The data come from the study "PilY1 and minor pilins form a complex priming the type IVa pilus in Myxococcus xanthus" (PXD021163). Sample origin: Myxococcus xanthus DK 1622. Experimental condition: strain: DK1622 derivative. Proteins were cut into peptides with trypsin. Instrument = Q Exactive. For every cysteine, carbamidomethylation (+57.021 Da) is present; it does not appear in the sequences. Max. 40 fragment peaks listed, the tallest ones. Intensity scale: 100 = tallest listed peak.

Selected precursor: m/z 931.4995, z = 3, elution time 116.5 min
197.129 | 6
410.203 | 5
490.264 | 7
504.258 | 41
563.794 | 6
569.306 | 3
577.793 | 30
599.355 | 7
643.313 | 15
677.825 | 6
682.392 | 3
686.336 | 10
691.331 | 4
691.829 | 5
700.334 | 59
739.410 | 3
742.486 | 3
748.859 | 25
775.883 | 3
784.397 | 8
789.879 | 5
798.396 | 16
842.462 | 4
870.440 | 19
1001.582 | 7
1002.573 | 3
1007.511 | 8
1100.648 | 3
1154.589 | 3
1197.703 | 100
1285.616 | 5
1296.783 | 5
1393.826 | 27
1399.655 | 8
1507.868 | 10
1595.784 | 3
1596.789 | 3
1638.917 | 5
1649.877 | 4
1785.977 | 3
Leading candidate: RPESVIGMHFMNPVPVMQLVEIIR, probability 0.70 / RPESVIGMHFMNPVPVMQLVELIR, probability 0.30
The sequence fits with Ile and with Leu.
Measured neutral mass: 2791.477 Da
Labelled peaks under the best match: y10+ at 1197.70 | b12++ at 700.33 | b9++ at 504.26 | b10++ at 577.79 | y12+ at 1393.83 | b13++ at 748.86 | b14++ at 798.40 | b11++ at 643.31 | y13+ at 1507.87 | b9+ at 1007.51 | b12+ at 1399.66 | y10++ at 599.36 | y8+ at 1001.58 | int PV at 197.13 | b12-H2O++ 13C at 691.83 | y11+ at 1296.78 | b11+ at 1285.62 | b14-NH3++ at 789.88 | y14+ at 1638.92 | b12-H2O++ at 691.33 | b6+ at 682.39 | b7+ at 739.41 | b10+ at 1154.59 | b14+ 13C at 1596.79 | b5+ at 569.31 | y6+ at 742.49 | b14+ at 1595.78 | y15+ at 1785.98 | y9+ at 1100.65